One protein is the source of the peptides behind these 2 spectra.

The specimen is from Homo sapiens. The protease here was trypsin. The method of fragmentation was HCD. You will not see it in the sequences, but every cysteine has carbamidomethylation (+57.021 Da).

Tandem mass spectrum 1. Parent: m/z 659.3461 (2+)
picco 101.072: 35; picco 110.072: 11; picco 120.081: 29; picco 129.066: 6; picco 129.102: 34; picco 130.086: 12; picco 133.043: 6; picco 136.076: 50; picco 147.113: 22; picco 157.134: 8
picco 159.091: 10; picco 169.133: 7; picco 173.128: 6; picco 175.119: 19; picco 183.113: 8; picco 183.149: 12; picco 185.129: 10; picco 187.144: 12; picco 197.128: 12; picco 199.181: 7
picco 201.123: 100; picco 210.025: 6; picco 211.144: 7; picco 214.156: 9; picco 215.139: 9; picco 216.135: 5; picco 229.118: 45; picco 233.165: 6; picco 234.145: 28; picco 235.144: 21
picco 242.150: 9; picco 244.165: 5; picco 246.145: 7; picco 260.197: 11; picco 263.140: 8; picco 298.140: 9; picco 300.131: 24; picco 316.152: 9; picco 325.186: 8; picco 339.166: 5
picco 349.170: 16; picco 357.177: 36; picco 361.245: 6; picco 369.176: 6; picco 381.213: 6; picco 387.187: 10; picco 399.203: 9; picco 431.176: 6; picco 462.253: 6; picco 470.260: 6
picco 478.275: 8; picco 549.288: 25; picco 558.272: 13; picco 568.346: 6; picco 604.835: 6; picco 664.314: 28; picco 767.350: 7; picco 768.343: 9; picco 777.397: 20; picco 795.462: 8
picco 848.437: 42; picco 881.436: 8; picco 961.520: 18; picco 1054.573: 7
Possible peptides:
#1 DLQIAIDSLDSK (99%)
Peaks accounted for:
101.072 → imm(Q)
129.102 → y1-H2O
130.086 → y1-NH3
147.113 → y1
157.134 → int(IA-CO)
185.129 → int(IA)
201.123 → a2
214.156 → int(LQ-CO)
216.135 → y2-H2O
229.118 → b2
234.145 → y2
242.150 → int(LQ)
298.140 → int(IDS-H2O)
316.152 → int(IDS)
339.166 → b3-H2O
349.170 → y3
357.177 → b3
387.187 → int(AIDS)
431.176 → int(DSLD)
462.253 → y4
470.260 → b4
549.288 → y5
664.314 → y6
777.397 → y7
848.437 → y8
961.520 → y9

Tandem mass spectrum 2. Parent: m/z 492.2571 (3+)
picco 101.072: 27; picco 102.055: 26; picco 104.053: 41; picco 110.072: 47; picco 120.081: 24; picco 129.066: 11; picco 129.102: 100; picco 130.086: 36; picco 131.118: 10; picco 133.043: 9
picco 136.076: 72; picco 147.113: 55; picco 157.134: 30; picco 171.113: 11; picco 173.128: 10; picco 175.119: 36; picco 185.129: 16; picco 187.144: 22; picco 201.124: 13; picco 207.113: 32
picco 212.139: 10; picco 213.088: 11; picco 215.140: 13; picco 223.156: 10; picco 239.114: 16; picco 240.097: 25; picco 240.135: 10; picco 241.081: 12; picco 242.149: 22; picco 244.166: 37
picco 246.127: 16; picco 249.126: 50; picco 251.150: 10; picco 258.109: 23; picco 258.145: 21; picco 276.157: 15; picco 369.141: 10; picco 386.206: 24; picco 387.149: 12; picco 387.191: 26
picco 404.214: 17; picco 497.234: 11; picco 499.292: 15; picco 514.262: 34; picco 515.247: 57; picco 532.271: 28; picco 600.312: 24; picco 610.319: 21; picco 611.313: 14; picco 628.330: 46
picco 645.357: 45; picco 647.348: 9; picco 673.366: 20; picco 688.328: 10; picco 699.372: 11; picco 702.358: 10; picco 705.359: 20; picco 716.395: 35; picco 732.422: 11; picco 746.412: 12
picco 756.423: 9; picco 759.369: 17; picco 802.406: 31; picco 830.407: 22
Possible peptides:
#1 KLQEEMALQQEK (99%)
Peaks accounted for:
101.072 → imm(Q)
102.055 → imm(E)
104.053 → imm(M)
129.102 → y1-H2O
130.086 → y1-NH3
147.113 → y1
258.145 → y2-H2O
276.157 → y2
369.141 → int(QEE-H2O)
386.206 → y3-H2O
387.149 → int(QEE)
387.191 → y3-NH3
404.214 → y3
499.292 → b4
514.262 → y4-H2O
515.247 → y4-NH3
532.271 → y4
600.312 → b10++
610.319 → b5-H2O
628.330 → b5
645.357 → y5
699.372 → y6-NH3
716.395 → y6
759.369 → b6
830.407 → b7

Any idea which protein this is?
Centriolin (CNTRL, Q7Z7A1).